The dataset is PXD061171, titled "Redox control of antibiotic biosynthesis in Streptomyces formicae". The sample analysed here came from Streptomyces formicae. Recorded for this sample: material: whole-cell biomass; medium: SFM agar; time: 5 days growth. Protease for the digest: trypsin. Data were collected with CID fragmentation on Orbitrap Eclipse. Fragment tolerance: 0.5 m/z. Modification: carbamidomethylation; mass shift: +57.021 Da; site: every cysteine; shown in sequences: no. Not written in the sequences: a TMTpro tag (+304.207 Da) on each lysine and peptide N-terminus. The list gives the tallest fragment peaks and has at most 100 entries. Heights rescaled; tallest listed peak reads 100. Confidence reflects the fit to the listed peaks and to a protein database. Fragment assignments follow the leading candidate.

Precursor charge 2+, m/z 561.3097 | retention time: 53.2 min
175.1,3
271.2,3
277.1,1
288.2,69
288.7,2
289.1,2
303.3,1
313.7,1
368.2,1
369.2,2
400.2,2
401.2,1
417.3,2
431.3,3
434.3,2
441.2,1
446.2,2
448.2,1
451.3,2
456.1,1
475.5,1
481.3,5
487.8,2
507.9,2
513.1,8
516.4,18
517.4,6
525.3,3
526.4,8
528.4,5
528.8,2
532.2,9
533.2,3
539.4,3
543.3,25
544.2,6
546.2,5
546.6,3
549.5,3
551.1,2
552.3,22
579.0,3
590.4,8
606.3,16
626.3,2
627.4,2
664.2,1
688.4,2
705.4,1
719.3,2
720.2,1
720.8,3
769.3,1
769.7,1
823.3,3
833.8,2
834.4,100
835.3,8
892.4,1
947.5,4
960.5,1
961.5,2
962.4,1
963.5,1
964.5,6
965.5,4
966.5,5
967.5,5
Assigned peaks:
175.1: y1
288.2: y2
516.4: y4
434.3: b1
606.3: b3
834.4: b5
947.5: b6
271.2: y2-NH3
552.3: prec-H2O²⁺
517.4: y4 isotope
835.3: b5 isotope
Sequences that fit: {"EGDIDLR": "strong, 90%"}
Formula: C41[13C]7H81N11[15N]2O17 | Calculated mass: 1120.6049 Da | Precursor mass error: -0.0 ppm | Bond coverage: 4 of 6 | Organism: Streptomyces formicae | Precursor neutral mass: 1120.605 Da | Order not fixed by the main ion series: G2-D3, I4-D5